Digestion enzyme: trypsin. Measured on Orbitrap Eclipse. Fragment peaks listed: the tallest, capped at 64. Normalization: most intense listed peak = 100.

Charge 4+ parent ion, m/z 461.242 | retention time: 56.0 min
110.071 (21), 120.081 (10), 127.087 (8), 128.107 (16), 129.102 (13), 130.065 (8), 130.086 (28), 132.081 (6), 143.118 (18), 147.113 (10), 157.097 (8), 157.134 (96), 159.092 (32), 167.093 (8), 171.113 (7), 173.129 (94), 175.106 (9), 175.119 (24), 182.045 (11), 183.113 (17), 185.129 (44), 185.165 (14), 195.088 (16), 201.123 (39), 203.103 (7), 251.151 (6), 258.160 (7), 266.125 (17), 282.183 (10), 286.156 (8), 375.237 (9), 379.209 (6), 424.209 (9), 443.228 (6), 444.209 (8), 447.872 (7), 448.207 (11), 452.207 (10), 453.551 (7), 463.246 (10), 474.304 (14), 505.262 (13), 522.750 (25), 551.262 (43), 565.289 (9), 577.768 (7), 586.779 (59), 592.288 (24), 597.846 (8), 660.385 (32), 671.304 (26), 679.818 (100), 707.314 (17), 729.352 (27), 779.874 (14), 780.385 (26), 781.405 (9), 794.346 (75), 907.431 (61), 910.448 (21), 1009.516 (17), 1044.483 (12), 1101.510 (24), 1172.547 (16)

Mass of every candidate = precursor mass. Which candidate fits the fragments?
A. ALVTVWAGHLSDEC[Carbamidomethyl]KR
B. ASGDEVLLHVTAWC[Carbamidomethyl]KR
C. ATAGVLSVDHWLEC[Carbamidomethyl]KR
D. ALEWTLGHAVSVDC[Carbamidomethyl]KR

A, namely ALVTVWAGHLSDEC[Carbamidomethyl]KR. Matched ions (b and y): 17 for A, 2 for B, 3 for C and 3 for D.

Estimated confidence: very likely, 90%
Assignments:
ion	m/z
y1 +R	175.119
y3 +C[Carbamidomethyl]K	463.246
y4 +E	592.288
y5 +D	707.314
y6 +S	794.346
y7 +L	907.431
y8 +H	1044.483
y8 2+	522.750
y9 +G	1101.510
y9 2+	551.262
y10 +A	1172.547
y10 2+	586.779
y11 2+ +W	679.818
y11 3+	453.551
y12 2+ +V	729.352
y13 2+ +T	779.874
b2 +AL	185.129
y10-H2O 2+	577.768
y11-NH3 2+	671.304
a2	157.134
internal GH-CO	167.093
internal VT-CO	173.129
internal VT-H2O	183.113
internal GH	195.088
internal VT	201.123
internal HL	251.151
internal VW-CO	258.160
internal AGH	266.125
internal VW	286.156
internal AGHL	379.209
internal WAGH	452.207
Imm-H	110.071
Imm-W	159.092